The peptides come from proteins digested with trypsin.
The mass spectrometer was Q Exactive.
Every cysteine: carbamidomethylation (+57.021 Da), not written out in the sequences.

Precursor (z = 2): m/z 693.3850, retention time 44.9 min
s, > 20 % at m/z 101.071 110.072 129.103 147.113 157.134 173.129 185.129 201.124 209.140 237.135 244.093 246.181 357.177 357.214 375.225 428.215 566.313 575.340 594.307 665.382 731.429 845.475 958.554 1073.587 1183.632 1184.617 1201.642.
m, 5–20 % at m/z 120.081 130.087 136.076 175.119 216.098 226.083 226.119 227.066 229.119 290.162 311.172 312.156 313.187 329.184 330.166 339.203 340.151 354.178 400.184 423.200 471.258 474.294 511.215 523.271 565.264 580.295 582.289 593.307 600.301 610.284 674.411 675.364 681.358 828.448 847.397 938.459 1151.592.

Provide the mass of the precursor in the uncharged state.
The expression (m/z − 1.00728) × 2 evaluates to 1384.755 Da.

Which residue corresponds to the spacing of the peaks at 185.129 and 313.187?
The gap is 128.058, which matches glutamine (Q), residue mass 128.059.

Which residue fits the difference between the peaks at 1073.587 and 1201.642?
Observed difference: 128.055. Matching residue: glutamine (Q). Residue mass: 128.059.

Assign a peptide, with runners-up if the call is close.
#1 AIQDINGVTVEVK - confident, 99%

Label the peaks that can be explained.
y8 845.48
a2 157.13
y5 575.34
QD internal 244.09
y10 1073.59
y7 731.43
y9 958.55
imm(Q) 101.07
y11-H2O 1183.63
VT-CO internal 173.13
y11-NH3 1184.62
y1 147.11
y3-H2O 357.21
b4 428.22
IQD internal 357.18
b2 185.13
y2 246.18
y1-H2O 129.10
y3 375.23
VT internal 201.12
y11 1201.64
y4 474.29
TVE internal 330.17
y1-NH3 130.09
y8-NH3 828.45
b3 313.19
DI internal 229.12
y6 674.41
TVE-H2O internal 312.16
QD-CO internal 216.10
DING internal 400.18

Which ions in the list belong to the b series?
b2, b3 and b4.